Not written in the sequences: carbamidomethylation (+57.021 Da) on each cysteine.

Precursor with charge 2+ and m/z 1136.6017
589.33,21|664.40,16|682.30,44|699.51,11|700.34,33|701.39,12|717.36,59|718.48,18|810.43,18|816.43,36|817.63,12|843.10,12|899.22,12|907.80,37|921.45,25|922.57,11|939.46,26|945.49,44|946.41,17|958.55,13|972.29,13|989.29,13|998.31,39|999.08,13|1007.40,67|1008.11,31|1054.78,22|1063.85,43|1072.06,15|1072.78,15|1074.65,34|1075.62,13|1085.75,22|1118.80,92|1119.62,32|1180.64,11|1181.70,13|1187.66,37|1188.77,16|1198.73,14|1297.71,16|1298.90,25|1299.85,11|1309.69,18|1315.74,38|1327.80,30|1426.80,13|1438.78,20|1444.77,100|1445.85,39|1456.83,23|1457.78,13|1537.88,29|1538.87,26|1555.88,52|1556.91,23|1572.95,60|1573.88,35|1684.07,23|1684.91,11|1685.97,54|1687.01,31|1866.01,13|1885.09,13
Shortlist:
- EEAEKLKEQLEEVGATVEIK (0.50)
- EEAEKLKEQLEEVGATVELK (0.50)
I/L variants: identical fragment masses.
Observed mass: 2271.189 Da
Labelled peaks (top candidate):
589.33	y5
664.40	b11²⁺
682.30	b6-H2O
699.51	y7-H2O
700.34	b6
701.39	b6 M+1
717.36	y7
718.48	y7 M+1
810.43	b7-H2O
816.43	y8
907.80	y16²⁺
939.46	b8-H2O
945.49	y9
946.41	y9 M+1
972.29	y17²⁺
1007.40	y18²⁺ or b18²⁺
1063.85	b19²⁺
1072.06	y19²⁺
1074.65	y10
1075.62	y10 M+1
1085.75	b9
1180.64	b10-H2O
1181.70	b10-NH3
1187.66	y11
1188.77	y11 M+1
1198.73	b10
1297.71	y12-H2O
1309.69	b11-H2O
1315.74	y12
1327.80	b11
1426.80	y13-H2O
1438.78	b12-H2O
1444.77	y13
1445.85	y13 M+1
1456.83	b12
1457.78	b12 M+1
1537.88	b13-H2O
1555.88	b13
1556.91	b13 M+1
1572.95	y14
1573.88	y14 M+1
1684.07	b15
1684.91	b15 M+1
1685.97	y15
1687.01	y15 M+1
1866.01	b17-H2O

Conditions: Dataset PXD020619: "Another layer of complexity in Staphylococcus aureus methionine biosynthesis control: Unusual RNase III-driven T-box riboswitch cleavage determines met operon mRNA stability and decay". Sample organism: Staphylococcus aureus subsp. aureus str. Newman. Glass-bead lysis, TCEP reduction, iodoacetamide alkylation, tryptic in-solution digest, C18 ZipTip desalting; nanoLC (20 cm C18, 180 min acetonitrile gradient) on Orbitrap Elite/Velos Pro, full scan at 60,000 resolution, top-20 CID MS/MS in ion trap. Enzyme: trypsin. The peptide ions were fragmented by CID. MS2 resolution: low (0.5 m/z tolerance).